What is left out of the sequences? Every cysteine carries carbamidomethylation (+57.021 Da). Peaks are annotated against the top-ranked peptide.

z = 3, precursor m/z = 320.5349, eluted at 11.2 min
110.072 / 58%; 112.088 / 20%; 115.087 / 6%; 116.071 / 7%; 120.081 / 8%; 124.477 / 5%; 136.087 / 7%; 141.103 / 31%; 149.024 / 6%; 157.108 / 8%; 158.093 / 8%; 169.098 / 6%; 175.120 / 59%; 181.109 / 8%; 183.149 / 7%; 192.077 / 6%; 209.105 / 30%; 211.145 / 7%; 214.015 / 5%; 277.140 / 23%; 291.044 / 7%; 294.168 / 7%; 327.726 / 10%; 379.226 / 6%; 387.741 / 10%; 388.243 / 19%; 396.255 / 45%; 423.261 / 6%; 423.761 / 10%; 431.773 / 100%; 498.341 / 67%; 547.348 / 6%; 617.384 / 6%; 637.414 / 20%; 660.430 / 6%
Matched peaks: H immonium = 110.072; R-17 immonium = 112.088; a2 = 141.103; y1-18 = 157.108; y1-17 = 158.093; b2 = 169.098; y1 = 175.120; internal-AH-28 = 181.109; internal-PL-28 = 183.149; internal-AH = 209.105; internal-PL = 211.145; internal-HR = 294.168; y5^2 = 327.726; y6-17^2 = 387.741; y6^2 = 396.255; y7-17^2 = 423.261; y7^2 = 431.773; y4 = 498.341; y5-17 = 637.414
Shortlist:
  PAHRPLLR: very strong, 99%
Modified residues: none | Precursor error: +0.4 ppm | Intensity explained: 79% | Backbone bonds with an ion: 5 of 7 | Observed mass: 958.583 Da

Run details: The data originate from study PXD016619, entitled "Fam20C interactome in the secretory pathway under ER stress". The sample is from Homo sapiens. Recorded for this sample: strain: HepG2; material: cells; genotype: FLAG-tagged Fam20C overexpression; extract: anti-FLAG immunoprecipitation, in-gel digest. The sample was digested using trypsin. Instrument: Q Exactive (fragmentation by HCD).